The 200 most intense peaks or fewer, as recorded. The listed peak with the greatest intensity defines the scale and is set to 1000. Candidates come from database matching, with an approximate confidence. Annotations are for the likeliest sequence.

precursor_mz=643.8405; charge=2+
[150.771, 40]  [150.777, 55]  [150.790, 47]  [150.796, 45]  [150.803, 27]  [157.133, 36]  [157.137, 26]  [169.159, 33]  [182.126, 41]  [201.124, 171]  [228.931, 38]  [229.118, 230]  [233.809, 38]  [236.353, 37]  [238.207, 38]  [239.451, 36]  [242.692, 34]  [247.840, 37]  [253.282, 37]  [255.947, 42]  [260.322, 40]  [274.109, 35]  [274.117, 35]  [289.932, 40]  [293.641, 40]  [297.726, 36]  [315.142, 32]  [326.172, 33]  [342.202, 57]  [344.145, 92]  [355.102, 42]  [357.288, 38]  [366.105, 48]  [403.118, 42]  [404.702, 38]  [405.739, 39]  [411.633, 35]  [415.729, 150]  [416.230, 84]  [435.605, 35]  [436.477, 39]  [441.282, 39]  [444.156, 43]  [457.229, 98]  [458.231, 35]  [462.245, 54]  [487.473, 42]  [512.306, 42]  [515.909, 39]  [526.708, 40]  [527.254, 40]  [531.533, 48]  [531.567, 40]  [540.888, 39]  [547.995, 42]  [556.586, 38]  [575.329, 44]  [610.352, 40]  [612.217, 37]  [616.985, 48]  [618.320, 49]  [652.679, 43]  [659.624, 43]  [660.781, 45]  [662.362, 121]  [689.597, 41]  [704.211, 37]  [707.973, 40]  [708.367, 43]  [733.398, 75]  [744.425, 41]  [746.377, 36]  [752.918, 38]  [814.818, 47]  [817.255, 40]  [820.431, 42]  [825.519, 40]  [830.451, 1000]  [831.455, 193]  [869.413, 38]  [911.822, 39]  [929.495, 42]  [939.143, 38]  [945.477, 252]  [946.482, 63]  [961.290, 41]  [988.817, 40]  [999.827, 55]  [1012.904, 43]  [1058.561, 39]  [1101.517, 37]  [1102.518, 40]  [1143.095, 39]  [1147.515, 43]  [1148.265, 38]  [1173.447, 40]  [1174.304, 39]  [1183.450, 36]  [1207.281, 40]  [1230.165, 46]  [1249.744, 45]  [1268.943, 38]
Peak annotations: 462.245 y3, 575.329 y4, 662.362 y5, 733.398 y6, 830.451 y7, 415.729 y7 2+, 945.477 y8, 1058.561 y9, 229.118 b2, 342.202 b3, 457.229 b4, 201.124 a2, 326.172 internal IDP, 344.145 internal DID, 416.230 y7 2+ isotope, 458.231 b4 isotope, 831.455 y7 isotope, 946.482 y8 isotope
Possible sequences:
  LDIDPASITWR	99%
Modifications: none
Error: -0.2 ppm
Species: Chlamydomonas reinhardtii
Measured neutral mass: 1285.666 Da

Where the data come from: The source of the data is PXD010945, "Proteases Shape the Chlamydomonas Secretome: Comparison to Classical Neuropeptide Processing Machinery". The sample was sourced from Chlamydomonas reinhardtii. Sample details: material: soluble secretome of mating gametes; extract: SDS-PAGE gel slice, tryptic digest. Protein cleavage by trypsin. The mass spectrometer was Orbitrap Fusion.